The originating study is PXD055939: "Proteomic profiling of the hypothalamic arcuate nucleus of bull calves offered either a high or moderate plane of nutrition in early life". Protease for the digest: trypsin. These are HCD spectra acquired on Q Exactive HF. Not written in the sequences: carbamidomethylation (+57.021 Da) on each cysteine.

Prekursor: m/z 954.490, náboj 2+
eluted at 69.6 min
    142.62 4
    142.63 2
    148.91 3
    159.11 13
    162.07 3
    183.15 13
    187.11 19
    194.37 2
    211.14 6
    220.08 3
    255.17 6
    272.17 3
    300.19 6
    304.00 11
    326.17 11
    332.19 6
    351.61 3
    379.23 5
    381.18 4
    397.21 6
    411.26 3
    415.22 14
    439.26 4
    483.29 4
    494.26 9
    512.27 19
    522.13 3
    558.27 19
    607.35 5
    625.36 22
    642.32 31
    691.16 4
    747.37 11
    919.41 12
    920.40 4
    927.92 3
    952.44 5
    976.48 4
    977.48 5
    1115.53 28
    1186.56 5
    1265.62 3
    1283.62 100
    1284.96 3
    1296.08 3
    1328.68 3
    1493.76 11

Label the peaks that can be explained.
332.19 is y4; 747.37 is y8; 919.41 is y10 +GD; 1115.53 is y12 +PV; 558.27 is y12^2; 1283.62 is y14 +PA; 642.32 is y14^2; 1493.76 is y16 +PI; 187.11 is b2 +SV; 300.19 is b3 +I; 415.22 is b4 +D; 512.27 is b5 +P; 625.36 is b6 +I; 1265.62 is y14-18; 397.21 is b4-18; 494.26 is b5-18; 607.35 is b6-18; 159.11 is a2; 183.15 is int(PI-28); 211.14 is int(PI); 326.17 is int(IDP); 379.23 is int(PIPA); 439.26 is int(IDPI)

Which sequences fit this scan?
SVIDPIPAPVGDSNVDGGAK
Certainty: 0.99
Other contenders: none found

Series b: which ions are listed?
b2, b3, b4, b5 and b6.